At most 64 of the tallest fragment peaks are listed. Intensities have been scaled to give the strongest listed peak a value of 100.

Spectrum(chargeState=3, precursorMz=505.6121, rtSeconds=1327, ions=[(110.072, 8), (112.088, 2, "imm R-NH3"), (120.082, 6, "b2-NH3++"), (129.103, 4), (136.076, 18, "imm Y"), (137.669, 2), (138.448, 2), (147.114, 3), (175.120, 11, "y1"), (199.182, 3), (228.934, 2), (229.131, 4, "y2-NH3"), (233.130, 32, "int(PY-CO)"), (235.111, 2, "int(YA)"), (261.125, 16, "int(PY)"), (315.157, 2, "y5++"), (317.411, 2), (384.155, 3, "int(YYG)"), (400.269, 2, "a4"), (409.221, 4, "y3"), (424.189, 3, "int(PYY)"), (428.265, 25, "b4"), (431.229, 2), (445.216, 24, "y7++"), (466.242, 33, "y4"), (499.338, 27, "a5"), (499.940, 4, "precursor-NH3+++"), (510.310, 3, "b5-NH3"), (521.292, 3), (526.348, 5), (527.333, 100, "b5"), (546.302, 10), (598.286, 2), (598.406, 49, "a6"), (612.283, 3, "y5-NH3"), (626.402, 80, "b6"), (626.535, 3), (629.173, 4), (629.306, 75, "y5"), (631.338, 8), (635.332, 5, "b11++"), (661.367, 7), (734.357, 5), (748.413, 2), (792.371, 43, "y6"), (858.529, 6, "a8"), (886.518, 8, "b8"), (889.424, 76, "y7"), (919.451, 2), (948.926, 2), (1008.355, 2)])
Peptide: RVTAVVPYYGYAR (prob. 0.99)
Calculated mass: 1513.8041 Da | Precursor error: +6.8 ppm | Share of listed intensity explained: 89% | Bond coverage: 9 of 12 | Order taken from the database: R1-A4

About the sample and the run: Sample conditions: material: cells; genotype: wild type; treatment: electron donor: ethanol; dose: 20 mM; medium: sulfate basal medium with cobalt and vitamin B12; time: mid-exponential phase. Proteins were subjected to digestion with trypsin. How were the spectra acquired? On Orbitrap Exploris 480, using HCD.